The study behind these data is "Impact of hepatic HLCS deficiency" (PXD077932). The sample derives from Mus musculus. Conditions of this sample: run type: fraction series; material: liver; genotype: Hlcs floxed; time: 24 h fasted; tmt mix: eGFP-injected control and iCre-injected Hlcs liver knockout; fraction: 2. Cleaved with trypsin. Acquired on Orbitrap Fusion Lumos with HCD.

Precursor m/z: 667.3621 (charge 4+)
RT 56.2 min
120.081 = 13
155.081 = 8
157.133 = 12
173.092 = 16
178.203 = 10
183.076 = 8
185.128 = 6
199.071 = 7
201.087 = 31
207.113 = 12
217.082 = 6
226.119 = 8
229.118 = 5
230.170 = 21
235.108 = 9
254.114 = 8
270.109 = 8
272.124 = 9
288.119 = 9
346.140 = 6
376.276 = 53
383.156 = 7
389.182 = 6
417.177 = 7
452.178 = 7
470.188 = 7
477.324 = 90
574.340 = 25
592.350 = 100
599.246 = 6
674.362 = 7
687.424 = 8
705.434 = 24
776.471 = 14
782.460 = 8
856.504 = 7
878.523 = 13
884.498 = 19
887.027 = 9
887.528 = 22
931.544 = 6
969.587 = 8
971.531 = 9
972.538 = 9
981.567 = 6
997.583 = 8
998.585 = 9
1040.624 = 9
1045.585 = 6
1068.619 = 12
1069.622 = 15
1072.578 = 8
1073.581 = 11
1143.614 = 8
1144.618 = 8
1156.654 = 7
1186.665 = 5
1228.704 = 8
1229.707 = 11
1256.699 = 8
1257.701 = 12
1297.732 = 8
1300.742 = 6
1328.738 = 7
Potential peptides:
#1 EAAESFATSPLSYRPVAIALDTK(+229.16), probability 90%
Formula: C117[13C]4H193N28[15N]O38
Precursor error: +1.0 ppm
Bonds covered: 8 of 22
Protein's organism: Mus musculus
Precursor neutral mass: 2665.419 Da
Fragment matches:
  592.350 y3
  477.324 y2
  376.276 y1
  201.087 b2
  574.340 y3-H2O
  705.434 y4
  230.170 tag ion
  173.092 a2
  776.471 y5
  120.081 Imm-F
  207.113 internal SF-CO
  157.133 internal AI-CO
  272.124 b3
  235.108 internal SF
  887.027 y14 2+
  288.119 internal AES
  687.424 y4-H2O
  254.114 b3-H2O
  270.109 internal AES-H2O
  183.076 b2-H2O
  383.156 b4-H2O
  470.188 b5-H2O
  199.071 internal ES-H2O
  185.128 internal AI
  217.082 internal ES
  229.118 internal LD